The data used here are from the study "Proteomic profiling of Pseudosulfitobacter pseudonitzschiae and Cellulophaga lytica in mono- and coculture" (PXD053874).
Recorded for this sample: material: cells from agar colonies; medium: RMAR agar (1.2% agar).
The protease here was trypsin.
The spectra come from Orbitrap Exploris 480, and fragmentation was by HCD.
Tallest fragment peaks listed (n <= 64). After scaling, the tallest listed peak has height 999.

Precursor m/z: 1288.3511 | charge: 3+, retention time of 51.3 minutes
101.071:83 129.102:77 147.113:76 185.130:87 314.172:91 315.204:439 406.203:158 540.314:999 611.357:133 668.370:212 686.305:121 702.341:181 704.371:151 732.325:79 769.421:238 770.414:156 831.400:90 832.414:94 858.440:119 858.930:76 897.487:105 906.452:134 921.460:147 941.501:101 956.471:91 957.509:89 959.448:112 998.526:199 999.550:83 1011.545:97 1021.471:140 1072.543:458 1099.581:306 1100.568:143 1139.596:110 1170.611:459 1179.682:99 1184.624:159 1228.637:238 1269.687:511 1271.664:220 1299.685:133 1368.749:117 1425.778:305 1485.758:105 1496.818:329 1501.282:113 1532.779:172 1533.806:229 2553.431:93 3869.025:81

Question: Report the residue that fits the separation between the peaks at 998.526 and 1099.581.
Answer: The two peaks differ by 101.055; this matches threonine (T), residue mass 101.048.

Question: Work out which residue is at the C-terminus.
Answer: Lysine, K.

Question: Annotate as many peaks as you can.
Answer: {"y1": 147.113, "y3": 315.204, "y6": 540.314, "y7": 611.357, "y8": 668.370, "y9": 769.421, "y10": 897.487, "y11": 998.526, "y12": 1099.581, "y13": 1170.611, "y14": 1269.687, "y15": 1368.749, "y16": 1425.778, "y17": 1496.818, "y22^2": 1011.545, "b6": 702.341, "b7": 831.400, "b8": 959.448, "b9": 1072.543, "b11": 1228.637, "b12": 1299.685, "b14": 1485.758, "b17^2": 921.460, "y1-18": 129.102, "y16-18^2": 704.371, "a12": 1271.664, "imm. Q": 101.071}

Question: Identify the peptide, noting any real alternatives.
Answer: VKMDDIEQIGVASVDQLLQGQVAGVVATTQTGAPGAPAK (99%)

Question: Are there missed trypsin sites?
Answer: 1 skipped, after K2.